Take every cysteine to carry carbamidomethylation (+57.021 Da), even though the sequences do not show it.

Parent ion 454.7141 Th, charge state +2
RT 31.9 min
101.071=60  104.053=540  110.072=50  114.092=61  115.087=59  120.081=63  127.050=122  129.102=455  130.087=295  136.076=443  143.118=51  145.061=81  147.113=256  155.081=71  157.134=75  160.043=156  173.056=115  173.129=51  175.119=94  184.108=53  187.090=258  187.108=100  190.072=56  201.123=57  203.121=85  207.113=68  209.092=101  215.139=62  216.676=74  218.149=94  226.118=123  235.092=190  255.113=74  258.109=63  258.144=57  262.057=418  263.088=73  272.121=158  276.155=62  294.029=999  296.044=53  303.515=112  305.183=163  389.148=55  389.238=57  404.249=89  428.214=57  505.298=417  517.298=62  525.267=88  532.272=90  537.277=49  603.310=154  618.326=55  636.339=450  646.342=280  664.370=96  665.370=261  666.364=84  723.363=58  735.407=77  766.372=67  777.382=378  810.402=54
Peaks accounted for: y1 at 147.113 | y2 at 276.155 | y3 at 389.238 | y4 at 517.298 | y5 at 646.342 | y6 at 777.382 | b2 at 263.088 | y1-H2O at 129.102 | y1-NH3 at 130.087 | y2-H2O at 258.144 | a2 at 235.092 | int(MEQ) at 389.148 | Imm-Q at 101.071 | Imm-M at 104.053
Interpretation: MMEQIEK
How sure: 99%
Modifications: none
Molecular formula: C37H65N9O13S2
Monoisotopic mass: 907.4143 Da
Share of listed intensity explained: 29%
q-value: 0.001
Protein: Glutamate synthase large subunit (gltB, A0ABT6TBD1)
Residues: 1496-1502
Precursor neutral mass: 907.414 Da
Likely co-fragmented peptide: GDVMTVSAK (2+, m/z 454.23): b2 at 173.056 | y2 at 218.149 | y3 at 305.183 | y4 at 404.249 | y5 at 505.298 | y6 at 636.339 | y7 at 735.407

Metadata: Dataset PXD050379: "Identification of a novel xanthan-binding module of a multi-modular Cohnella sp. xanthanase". In terms of species, the sample is from Cohnella sp. Conditions of this sample: strain: 56 VKM B-36720; genome: JAZDQE000000000; material: culture supernatant (secretome); extract: in-gel tryptic digest. Enzymatic digestion was performed using trypsin. Data were collected with HCD fragmentation on Q Exactive HF.